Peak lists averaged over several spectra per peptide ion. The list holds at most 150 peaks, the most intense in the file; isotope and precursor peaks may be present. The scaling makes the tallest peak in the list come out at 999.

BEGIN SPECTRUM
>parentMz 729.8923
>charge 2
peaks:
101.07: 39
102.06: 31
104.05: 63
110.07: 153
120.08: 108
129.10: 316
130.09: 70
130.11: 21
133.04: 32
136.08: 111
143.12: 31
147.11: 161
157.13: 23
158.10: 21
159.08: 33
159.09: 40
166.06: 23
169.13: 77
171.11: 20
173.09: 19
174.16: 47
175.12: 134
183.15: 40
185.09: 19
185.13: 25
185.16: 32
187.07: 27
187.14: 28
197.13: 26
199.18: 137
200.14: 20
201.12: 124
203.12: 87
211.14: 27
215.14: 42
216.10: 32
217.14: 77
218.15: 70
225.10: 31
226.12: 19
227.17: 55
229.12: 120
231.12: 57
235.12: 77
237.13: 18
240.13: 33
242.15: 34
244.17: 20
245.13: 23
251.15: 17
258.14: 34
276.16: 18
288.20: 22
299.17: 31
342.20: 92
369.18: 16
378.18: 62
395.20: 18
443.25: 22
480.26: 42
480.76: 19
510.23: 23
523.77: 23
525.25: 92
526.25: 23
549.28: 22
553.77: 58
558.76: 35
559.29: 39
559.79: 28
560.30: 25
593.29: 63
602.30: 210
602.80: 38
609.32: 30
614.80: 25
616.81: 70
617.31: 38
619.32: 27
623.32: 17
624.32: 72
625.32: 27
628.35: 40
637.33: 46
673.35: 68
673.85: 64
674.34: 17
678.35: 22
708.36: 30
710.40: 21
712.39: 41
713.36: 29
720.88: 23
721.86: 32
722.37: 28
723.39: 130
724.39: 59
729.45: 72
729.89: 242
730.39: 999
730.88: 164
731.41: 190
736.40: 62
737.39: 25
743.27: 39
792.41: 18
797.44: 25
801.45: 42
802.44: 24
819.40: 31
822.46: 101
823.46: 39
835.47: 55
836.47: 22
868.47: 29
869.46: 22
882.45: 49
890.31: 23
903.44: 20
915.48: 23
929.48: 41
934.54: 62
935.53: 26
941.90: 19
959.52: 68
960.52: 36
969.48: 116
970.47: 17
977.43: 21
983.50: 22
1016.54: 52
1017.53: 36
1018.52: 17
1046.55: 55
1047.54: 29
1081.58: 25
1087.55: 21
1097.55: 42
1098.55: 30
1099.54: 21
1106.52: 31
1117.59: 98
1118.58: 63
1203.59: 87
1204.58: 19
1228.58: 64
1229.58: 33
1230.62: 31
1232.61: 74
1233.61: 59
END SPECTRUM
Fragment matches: 147.11 is y_1, 218.15 is y_2, 378.18 is y_3, 525.25 is y_4, 624.32 is y_5, 723.39 is y_6, 822.46 is y_7, 959.52 is y_8, 480.26 is y_8(2+), 1046.55 is y_9, 523.77 is y_9(2+), 1117.59 is y_10, 559.29 is y_10(2+), 1232.61 is y_11, 616.81 is y_11(2+), 673.35 is y_12(2+), 227.17 is b_2, 342.20 is b_3, 637.33 is b_6, 736.40 is b_7, 835.47 is b_8, 934.54 is b_9, 129.10 is y_1-H2O, 130.09 is y_1-NH3, 200.14 is y_2-H2O, 201.12 is y_2-NH3, 619.32 is b_6-H2O, 199.18 is a_2, 720.88 is p-H2O(2+), 729.89 is p(2+), 395.20 is internal-ASHV, 110.07 is imm H, 120.08 is imm F, 133.04 is imm C(cam), 130.11 is y_1-H2O isotope, 480.76 is y_8(2+) isotope, 526.25 is y_4 isotope, 559.79 is y_10(2+) isotope, 560.30 is y_10(2+) 2nd isotope, 617.31 is y_11(2+) isotope, 625.32 is y_5 isotope, 673.85 is y_12(2+) isotope, 724.39 is y_6 isotope, 737.39 is b_7 isotope, 823.46 is y_7 isotope, 836.47 is b_8 isotope, 935.53 is b_9 isotope, 960.52 is y_8 isotope, 1047.54 is y_9 isotope, 1118.58 is y_10 isotope, 1233.61 is y_11 isotope
First choice: ILDASHVVVFC[Carbamidomethyl]AK (almost certain)
Modifications: carbamidomethylation on C11
Formula: C66H107N17O18S

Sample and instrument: Sample organism: Escherichia coli. Fragmented using HCD.